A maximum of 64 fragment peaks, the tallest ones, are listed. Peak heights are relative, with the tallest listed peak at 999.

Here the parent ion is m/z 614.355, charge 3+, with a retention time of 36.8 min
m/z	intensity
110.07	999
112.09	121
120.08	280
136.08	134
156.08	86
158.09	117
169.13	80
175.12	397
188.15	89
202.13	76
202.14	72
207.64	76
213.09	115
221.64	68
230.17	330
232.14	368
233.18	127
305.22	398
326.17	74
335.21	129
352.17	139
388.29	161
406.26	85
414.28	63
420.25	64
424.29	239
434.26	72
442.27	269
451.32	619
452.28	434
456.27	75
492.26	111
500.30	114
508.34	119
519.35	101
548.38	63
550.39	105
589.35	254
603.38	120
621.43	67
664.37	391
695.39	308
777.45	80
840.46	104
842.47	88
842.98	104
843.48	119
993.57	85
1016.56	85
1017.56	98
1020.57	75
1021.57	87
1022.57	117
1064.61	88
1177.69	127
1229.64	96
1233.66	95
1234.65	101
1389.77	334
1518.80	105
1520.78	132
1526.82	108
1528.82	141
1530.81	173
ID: [TMTpro]-FPDLAAEK[TMTpro]EGR
Probability correct: 0.99
Chemical formula: C70[13C]14H135N17[15N]4O24; Matched intensity: 38%; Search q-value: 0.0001; Source protein: Coiled-coil domain-containing protein 25 (Ccdc25, Q78PG9); Organism: Mus musculus; Observed mass: 1840.043 Da
Labelled peaks:
  175.12 y1
  232.14 y2
  993.57 y6
  1064.61 y7
  1177.69 y8
  589.35 y8^2
  1389.77 y10
  695.39 y10^2
  452.28 b1
  664.37 b3
  777.45 b4
  158.09 y1-17
  424.29 a1
  326.17 int. PDL
  112.09 Imm-R-17
  120.08 Imm-F
  305.22 whole tag

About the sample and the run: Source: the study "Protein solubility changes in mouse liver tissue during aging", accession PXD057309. The biological source of the sample is Mus musculus. Recorded for this sample: run type: fraction series; material: liver; fraction: 48. Cleaved with trypsin. Mass spectrometer Orbitrap Exploris 480, fragmentation HCD.